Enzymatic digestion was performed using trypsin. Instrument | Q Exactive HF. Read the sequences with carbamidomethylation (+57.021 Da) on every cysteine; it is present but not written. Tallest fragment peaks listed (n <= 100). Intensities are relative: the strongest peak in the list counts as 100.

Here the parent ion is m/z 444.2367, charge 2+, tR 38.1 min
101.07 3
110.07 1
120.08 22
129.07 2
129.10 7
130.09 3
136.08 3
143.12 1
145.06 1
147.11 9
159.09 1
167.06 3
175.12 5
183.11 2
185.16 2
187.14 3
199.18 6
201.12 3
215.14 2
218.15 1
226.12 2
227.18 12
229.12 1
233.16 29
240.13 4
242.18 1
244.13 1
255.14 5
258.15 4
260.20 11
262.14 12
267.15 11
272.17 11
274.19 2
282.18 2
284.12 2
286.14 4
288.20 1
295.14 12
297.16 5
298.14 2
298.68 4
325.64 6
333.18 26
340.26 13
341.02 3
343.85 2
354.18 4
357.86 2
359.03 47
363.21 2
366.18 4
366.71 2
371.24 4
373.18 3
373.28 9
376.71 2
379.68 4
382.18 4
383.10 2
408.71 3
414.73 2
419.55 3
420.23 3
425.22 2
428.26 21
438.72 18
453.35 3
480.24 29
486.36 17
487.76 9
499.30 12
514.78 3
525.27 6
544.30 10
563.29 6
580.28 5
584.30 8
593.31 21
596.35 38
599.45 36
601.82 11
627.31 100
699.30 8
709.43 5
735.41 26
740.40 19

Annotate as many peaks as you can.
y1 147.11, y2 262.14, y3 333.18, y4 480.24, y5 627.31, y6 740.40, y1-H2O 129.10, y1-NH3 130.09, y2-H2O 244.13, a2 233.16, internal FFA 366.18, imm(F) 120.08

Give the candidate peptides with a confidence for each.
FIFFADK (0.99)